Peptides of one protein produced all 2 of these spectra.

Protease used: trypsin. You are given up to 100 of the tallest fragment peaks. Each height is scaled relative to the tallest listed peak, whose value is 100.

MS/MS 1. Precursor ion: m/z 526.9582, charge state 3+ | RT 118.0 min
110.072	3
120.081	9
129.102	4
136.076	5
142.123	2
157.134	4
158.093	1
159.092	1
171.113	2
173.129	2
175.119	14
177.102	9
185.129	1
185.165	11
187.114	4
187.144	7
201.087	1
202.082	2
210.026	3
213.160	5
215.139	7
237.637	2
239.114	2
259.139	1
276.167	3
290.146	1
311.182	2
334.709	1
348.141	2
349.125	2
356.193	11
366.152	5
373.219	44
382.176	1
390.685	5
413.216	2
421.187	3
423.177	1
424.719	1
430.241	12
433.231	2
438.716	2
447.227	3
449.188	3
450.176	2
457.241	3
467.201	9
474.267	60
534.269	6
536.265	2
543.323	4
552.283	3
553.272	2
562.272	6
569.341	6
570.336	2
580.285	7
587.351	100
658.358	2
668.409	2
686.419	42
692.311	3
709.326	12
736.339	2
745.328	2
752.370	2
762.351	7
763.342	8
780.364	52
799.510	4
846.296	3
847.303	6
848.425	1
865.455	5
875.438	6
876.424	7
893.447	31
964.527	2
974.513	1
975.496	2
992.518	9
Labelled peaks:
175.12,y1
276.17,y2
373.22,y3
187.11,y3(2+)
474.27,y4
237.64,y4(2+)
587.35,y5
686.42,y6
799.51,y7
366.15,b3
467.20,b4
580.29,b5
709.33,b6
780.36,b7
390.69,b7(2+)
893.45,b8
447.23,b8(2+)
992.52,b9
158.09,y1-NH3
259.14,y2-NH3
356.19,y3-NH3
457.24,y4-NH3
569.34,y5-H2O
668.41,y6-H2O
334.71,y6-H2O(2+)
348.14,b3-H2O
349.13,b3-NH3
449.19,b4-H2O
450.18,b4-NH3
562.27,b5-H2O
762.35,b7-H2O
763.34,b7-NH3
382.18,b7-NH3(2+)
875.44,b8-H2O
876.42,b8-NH3
438.72,b8-NH3(2+)
974.51,b9-H2O
975.50,b9-NH3
752.37,a7
865.46,a8
964.53,a9
157.13,AL-CO internal
185.13,AL internal
185.17,LV-CO internal
187.14,TI-CO internal
201.09,EA internal
213.16,LV internal
215.14,TI internal
239.11,HT internal
110.07,Imm-H
Candidate peptides: {"NNHTIEALVITPTR": 0.99}

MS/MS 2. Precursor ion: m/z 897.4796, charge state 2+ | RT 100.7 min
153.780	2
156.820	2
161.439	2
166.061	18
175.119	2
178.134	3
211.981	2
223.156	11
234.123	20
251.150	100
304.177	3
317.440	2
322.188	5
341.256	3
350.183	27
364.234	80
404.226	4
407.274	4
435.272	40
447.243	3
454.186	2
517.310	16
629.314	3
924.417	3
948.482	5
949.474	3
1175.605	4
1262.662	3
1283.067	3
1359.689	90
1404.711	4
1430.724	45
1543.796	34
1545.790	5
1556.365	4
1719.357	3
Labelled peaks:
175.12,y1
404.23,y3
517.31,y4
948.48,y8
1175.61,y10
1359.69,y12
1430.72,y13
251.15,b2
364.23,b3
435.27,b4
223.16,a2
407.27,a4
322.19,HIA internal
Candidate peptides: {"IHIAPSNITNTDITQR": 0.99}

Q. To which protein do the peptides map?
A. DEAD-box ATP-dependent RNA helicase RhpA (rhpA, O25029, Helicobacter pylori).

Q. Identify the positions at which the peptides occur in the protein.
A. NNHTIEALVITPTR (84-97), IHIAPSNITNTDITQR (220-235).

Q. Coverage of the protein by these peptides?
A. Coverage: 30 of 492 residues, 6%.